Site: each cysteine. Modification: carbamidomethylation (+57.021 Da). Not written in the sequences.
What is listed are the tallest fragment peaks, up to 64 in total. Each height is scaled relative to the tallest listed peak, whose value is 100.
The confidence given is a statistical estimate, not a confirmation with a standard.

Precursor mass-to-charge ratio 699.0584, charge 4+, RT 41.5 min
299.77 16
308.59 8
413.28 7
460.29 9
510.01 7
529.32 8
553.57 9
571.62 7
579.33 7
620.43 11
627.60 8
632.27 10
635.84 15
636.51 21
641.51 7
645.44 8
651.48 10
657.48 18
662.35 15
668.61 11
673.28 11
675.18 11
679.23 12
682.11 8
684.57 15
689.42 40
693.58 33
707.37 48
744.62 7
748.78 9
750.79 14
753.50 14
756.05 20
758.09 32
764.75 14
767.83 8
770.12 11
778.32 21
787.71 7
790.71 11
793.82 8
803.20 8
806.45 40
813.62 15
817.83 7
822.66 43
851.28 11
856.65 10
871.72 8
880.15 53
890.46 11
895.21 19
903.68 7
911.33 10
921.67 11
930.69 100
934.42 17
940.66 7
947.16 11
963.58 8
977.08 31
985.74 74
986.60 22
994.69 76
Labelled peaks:
| m/z | ion |
|---|---|
| 693.58 | y11 2+ |
| 758.09 | y12 2+ |
| 822.66 | y13 2+ |
| 880.15 | y14 2+ |
| 930.69 | y15 2+ |
| 994.69 | y16 2+ |
| 460.29 | b4 |
| 620.43 | b5 |
| 707.37 | b6 |
| 806.45 | b7 |
| 934.42 | b8 |
| 413.28 | y3-NH3 |
| 689.42 | b6-H2O |
| 753.50 | b13-H2O 2+ |
Best candidate: RSTDCSVQTDEEDNGEWEQPVRR
Est. probability: 90%
Lower-ranked matches: none found
Formula: C111H173N37O46S; Precursor mass error: -0.4 ppm; Matched intensity: 45%; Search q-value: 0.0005; Protein match: Protein bassoon isoform X1 (BSN, A0ABM5FKL8); Stretches of unproven order: R1-D4, D13-R23

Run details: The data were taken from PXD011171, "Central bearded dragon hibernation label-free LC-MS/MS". Taxonomy: Pogona vitticeps. The digest was prepared with trypsin. The spectra were recorded on Orbitrap Fusion Lumos. Low-resolution MS/MS; allow 0.5 m/z on fragment masses.